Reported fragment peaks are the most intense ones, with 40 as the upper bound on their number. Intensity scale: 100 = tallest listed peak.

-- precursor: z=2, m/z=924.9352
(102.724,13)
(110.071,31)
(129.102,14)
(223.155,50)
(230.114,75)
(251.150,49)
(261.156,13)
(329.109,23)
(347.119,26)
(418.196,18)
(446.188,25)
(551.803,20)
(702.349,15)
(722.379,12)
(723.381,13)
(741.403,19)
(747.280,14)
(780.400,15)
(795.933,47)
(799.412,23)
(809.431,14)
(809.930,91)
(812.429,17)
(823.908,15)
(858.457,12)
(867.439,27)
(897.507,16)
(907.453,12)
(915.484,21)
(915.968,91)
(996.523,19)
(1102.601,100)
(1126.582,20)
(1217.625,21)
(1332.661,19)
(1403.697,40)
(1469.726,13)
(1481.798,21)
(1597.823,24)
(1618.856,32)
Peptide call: DSSGVADDPSLRTWTNK
How sure: 0.90
Modified residues: none; Calculated mass: 1847.8650 Da; Precursor error: -4.9 ppm; Explained intensity: 35%; Protein's organism: Akkermansia muciniphila; Measured neutral mass: 1847.856 Da; Cleavage: one end was not made by the enzyme; Order taken from the database: D1-S2, P9-T15, N16-K17
Annotation: 129.102 -> y1-H2O | 261.156 -> y2 | 329.109 -> b4-H2O | 347.119 -> b4 | 418.196 -> a5 | 446.188 -> b5 | 551.803 -> y9++ | 702.349 -> y12++ | 741.403 -> int. PSLRTW | 747.280 -> b8 | 780.400 -> y14++ | 823.908 -> y15++ | 1102.601 -> y9 | 1217.625 -> y10 | 1332.661 -> y11 | 1403.697 -> y12

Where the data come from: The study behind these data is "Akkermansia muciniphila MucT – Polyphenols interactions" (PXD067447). Sample origin: Akkermansia muciniphila ATCC BAA-835. Experimental condition: strain: MucT (ATCC BAA-835); material: cells; medium: basal medium; treatment: vehicle control; time: 21 h. Protein digestion was performed with trypsin. The measurements used Orbitrap Exploris 480 as the mass spectrometer and HCD for fragmentation.